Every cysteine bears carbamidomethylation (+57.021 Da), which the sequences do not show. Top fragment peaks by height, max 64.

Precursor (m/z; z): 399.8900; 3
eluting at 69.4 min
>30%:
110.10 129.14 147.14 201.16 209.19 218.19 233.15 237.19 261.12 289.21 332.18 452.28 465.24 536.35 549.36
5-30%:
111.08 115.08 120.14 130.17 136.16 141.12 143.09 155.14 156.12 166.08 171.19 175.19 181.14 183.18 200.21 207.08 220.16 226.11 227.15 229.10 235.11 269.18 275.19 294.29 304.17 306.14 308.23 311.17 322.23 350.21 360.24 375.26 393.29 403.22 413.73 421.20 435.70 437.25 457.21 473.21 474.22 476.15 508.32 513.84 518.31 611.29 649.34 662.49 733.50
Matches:
1) DLVHAIPYAAK - almost certain, 99%
PTMs: none; Molecular formula: C56H88N14O15; Precursor mass error: -6.0 ppm; Bond coverage: 9 of 10; From protein: Aconitate hydratase B (AB1Y20_016560, A0AB34IB11); Neutral mass: 1196.648 Da; Order not fixed by the main ion series: D1-L2
Matched peaks:
147.14: y1
218.19: y2
289.21: y3
452.28: y4
549.36: y5
275.19: y5²⁺
662.49: y6
332.18: y6²⁺
733.50: y7
435.70: y8²⁺
229.10: b2
465.24: b4
233.15: b4²⁺
536.35: b5
649.34: b6
129.14: y1-H2O
200.21: y2-H2O
518.31: b5-H2O
201.16: a2
437.25: a4
110.10: imm. H
136.16: imm. Y

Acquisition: Taxon: Prymnesium parvum. Sample details: strain: 12B1; material: lyophilized cell pellet; extract: tryptic peptides (urea/SDS lysate). Digestion of the proteins employed trypsin. Instrument: Orbitrap Fusion; fragmentation: HCD. Low-resolution MS/MS; allow 0.5 m/z on fragment masses.